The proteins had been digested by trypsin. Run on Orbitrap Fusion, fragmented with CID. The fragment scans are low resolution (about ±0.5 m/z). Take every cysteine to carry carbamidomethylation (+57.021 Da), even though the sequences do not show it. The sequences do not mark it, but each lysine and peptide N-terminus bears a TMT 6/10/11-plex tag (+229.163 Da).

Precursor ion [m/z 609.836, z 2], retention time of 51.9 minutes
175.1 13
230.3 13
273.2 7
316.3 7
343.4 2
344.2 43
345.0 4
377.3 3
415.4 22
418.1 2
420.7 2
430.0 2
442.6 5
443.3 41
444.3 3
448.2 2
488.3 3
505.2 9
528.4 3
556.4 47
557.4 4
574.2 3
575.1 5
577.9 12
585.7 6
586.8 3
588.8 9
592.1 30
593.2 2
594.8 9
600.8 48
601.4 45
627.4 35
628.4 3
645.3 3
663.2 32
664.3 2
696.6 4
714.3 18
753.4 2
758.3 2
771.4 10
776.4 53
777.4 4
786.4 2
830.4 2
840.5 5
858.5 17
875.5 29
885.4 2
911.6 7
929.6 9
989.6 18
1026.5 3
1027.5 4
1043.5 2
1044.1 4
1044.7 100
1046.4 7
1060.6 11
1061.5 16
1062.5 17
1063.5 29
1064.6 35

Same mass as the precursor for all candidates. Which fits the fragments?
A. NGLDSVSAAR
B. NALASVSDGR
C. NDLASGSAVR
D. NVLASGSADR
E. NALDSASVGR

Candidate D, NVLASGSADR. Matched b and y ions by option: 4 for A, 6 for B, 5 for C, 16 for D and 7 for E.

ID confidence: firm, 99%
Peaks accounted for:
- y1, 175.1
- y2-NH3, 273.2
- a1, 316.3
- b1, 344.2
- a2, 415.4
- b2, 443.3
- b2 isotope, 444.3
- y4, 448.2
- y5-NH3, 488.3
- y5, 505.2
- a3, 528.4
- b3, 556.4
- b3 isotope, 557.4
- y6-H2O, 574.2
- y6-NH3, 575.1
- precursor-H2O++, 600.8
- b4, 627.4
- b4 isotope, 628.4
- y7-H2O, 645.3
- y7, 663.2
- y7 isotope, 664.3
- b5, 714.3
- b6-H2O, 753.4
- y8-H2O, 758.3
- b6, 771.4
- y8, 776.4
- y8 isotope, 777.4
- b7-H2O, 840.5
- b7, 858.5
- y9, 875.5
- b8-H2O, 911.6
- b8, 929.6
- b9-H2O, 1026.5
- b9-NH3, 1027.5
- b9, 1044.7